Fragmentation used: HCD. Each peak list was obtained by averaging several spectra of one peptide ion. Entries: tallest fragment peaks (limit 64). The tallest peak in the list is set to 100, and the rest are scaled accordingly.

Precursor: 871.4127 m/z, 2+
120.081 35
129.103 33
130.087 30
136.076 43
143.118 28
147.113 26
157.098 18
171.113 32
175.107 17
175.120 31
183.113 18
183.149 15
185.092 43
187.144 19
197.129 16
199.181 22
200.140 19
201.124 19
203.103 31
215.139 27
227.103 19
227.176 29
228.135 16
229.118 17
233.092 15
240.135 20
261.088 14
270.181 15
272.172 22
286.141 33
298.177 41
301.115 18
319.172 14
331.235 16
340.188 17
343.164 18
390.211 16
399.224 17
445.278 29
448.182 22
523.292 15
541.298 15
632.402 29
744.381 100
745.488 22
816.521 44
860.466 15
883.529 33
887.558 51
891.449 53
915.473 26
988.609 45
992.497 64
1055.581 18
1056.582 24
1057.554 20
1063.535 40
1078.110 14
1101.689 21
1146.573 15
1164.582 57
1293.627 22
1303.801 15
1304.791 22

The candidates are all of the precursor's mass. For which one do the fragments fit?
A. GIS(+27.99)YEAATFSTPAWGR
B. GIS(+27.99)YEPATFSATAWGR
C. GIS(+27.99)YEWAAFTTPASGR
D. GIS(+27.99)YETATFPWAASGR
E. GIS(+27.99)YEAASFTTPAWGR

Candidate D. Matches (b and y ions) = 5 for A, 5 for B, 7 for C, 11 for D and 5 for E.

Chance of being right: 0.95
What each peak is:
| m/z | ion |
|---|---|
| 120.081 | immonium F |
| 136.076 | immonium Y |
| 143.118 | a2 |
| 171.113 | b2 |
| 175.120 | y1 |
| 286.141 | b3 |
| 319.172 | y3 |
| 390.211 | y4 |
| 744.381 | y7 |
| 891.449 | y8 |
| 992.497 | y9 |
| 1063.535 | y10 |
| 1146.573 | y11-H2O |
| 1164.582 | y11 |
| 1293.627 | y12 |